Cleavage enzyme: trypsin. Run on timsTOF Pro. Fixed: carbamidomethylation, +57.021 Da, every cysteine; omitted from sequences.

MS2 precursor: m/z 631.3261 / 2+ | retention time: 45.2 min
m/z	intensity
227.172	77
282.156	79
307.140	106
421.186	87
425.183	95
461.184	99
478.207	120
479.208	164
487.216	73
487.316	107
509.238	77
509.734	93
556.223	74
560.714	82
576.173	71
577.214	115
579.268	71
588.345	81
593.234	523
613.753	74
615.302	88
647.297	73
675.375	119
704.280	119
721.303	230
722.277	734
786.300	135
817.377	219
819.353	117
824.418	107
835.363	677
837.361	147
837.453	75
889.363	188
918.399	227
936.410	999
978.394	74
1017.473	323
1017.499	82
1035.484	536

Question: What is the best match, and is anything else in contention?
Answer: LLVTLEDGNCK
Confidence: high, 99%
Could also be: n/a

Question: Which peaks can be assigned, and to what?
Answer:
227.172: b2
307.140: y2
421.186: y3
461.184: y4-NH3
478.207: y4
509.238: y9-H2O^2+
509.734: y9-NH3^2+
593.234: y5
722.277: y6
835.363: y7
918.399: y8-H2O
936.410: y8
1017.473: y9-H2O
1035.484: y9